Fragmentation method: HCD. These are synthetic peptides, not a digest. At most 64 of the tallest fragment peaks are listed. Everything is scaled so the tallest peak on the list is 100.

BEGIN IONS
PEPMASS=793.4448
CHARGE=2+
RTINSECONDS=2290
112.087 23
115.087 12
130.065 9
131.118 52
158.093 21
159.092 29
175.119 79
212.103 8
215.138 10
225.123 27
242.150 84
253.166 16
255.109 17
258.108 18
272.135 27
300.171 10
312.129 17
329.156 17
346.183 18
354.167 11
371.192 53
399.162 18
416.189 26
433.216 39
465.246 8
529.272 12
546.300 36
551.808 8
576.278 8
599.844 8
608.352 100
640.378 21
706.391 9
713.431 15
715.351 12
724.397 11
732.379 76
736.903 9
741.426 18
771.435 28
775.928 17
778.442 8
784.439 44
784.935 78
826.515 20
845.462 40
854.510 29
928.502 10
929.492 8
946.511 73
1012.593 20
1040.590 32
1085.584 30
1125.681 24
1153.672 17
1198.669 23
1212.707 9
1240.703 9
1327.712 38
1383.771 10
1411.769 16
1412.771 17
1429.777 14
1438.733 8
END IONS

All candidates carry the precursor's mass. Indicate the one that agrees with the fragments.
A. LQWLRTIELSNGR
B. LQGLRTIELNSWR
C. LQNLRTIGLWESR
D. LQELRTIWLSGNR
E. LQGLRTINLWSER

D: LQELRTIWLSGNR.

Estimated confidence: almost certain
Peak identities:
608.352,y(10)++
242.150,b(2)
175.119,y(1)
784.935,prec-NH3++
732.379,y(6)
946.511,y(8)
371.192,b(3)
784.439,prec-H2O++
845.462,y(7)
433.216,y(4)
1327.712,y(11)-NH3
546.300,y(5)
1040.590,b(8)
1085.584,y(9)-NH3
159.092,Imm-W
854.510,b(7)
225.123,b(2)-NH3
272.135,y(2)-NH3
416.189,y(4)-NH3
1125.681,a(9)
1198.669,y(10)-NH3
112.087,Imm-R-NH3
640.378,b(5)
158.093,y(1)-NH3
1012.593,a(8)
826.515,a(7)
258.108,QE internal
346.183,y(3)
741.426,b(6)
1153.672,b(9)
329.156,y(3)-NH3
1412.771,b(12) M+1
1411.769,b(12)
713.431,a(6)
529.272,y(5)-NH3
715.351,y(6)-NH3
354.167,b(3)-NH3
724.397,b(6)-NH3
1383.771,a(12)
215.138,TI internal
300.171,IW internal
928.502,y(8)-H2O
1240.703,b(10)
706.391,b(12)++
1212.707,a(10)
736.903,y(12)++
599.844,y(10)-NH3++
465.246,y(8)-NH3++
929.492,y(8)-NH3
551.808,y(9)++